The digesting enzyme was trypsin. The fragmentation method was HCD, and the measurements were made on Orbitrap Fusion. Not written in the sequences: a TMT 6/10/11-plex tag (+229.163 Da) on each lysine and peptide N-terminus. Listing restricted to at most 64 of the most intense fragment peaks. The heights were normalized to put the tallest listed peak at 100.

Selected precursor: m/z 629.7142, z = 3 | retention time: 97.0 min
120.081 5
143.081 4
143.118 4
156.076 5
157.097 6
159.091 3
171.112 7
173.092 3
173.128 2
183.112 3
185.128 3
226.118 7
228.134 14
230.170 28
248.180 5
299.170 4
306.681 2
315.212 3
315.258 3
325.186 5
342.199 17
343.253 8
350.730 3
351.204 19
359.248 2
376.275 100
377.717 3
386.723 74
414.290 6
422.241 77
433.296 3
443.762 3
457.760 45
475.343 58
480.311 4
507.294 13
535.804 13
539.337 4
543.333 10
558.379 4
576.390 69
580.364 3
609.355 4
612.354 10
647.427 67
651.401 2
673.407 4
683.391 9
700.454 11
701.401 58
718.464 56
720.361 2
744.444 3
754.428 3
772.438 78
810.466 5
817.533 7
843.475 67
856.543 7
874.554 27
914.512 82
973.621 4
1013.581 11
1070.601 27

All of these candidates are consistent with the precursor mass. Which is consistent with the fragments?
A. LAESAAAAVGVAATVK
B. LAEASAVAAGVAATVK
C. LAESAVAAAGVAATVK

A, i.e. LAESAAAAVGVAATVK. Matched b and y ions: 17 for A, 14 for B and 13 for C.

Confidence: almost certain, 99%
Explained peaks: 376.275 is y1 +K, 475.343 is y2 +V, 576.390 is y3 +T, 647.427 is y4 +A, 718.464 is y5 +A, 817.533 is y6 +V, 874.554 is y7 +G, 973.621 is y8 +V, 343.253 is b1 +L, 414.290 is b2 +A, 543.333 is b3 +E, 701.401 is b5 +SA, 772.438 is b6 +A, 843.475 is b7 +A, 914.512 is b8 +A, 1013.581 is b9 +V, 1070.601 is b10 +G, 359.248 is y1-17, 558.379 is y3-18, 315.212 is y4-18^2, 700.454 is y5-18, 350.730 is y5-18^2, 856.543 is y7-18, 612.354 is b4-18, 683.391 is b5-18, 754.428 is b6-18, 315.258 is a1, 673.407 is a5, 744.444 is a6, 143.081 is internal-AA, 143.118 is internal-AV-28, 157.097 is internal-VG, 171.112 is internal-AV, 173.092 is internal-AT, 228.134 is internal-AVG, 299.170 is internal-AAVG, 230.170 is whole tag